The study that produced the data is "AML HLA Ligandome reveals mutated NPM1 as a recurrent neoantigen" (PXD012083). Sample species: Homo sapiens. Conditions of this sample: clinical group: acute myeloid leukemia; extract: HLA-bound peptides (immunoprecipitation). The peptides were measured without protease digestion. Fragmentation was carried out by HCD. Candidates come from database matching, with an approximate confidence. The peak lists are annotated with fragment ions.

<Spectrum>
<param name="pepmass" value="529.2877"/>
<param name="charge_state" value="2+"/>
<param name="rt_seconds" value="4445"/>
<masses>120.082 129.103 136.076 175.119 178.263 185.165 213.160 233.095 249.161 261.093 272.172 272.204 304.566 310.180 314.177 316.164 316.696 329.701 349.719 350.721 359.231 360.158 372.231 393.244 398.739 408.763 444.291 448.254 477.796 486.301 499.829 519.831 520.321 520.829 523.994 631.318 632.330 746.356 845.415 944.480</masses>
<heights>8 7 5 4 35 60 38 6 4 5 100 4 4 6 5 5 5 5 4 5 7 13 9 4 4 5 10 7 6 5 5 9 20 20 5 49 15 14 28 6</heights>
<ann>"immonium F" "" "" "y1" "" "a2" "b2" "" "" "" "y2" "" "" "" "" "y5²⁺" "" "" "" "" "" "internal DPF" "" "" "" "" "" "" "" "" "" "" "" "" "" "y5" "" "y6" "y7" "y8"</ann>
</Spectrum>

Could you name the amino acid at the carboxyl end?
R, that is, arginine.

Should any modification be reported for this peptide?
No, none.

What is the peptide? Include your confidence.
  IVVDPFDPR - confident

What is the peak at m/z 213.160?
m/z 213.160 = b2; the first 2 residues (IV), charge 1+.

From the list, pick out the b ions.
b2.

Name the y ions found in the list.
y1, y2, y5, y6, y7 and y8.

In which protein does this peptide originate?
E3 ubiquitin-protein ligase CBL (CBL, P22681), residues 429 to 437.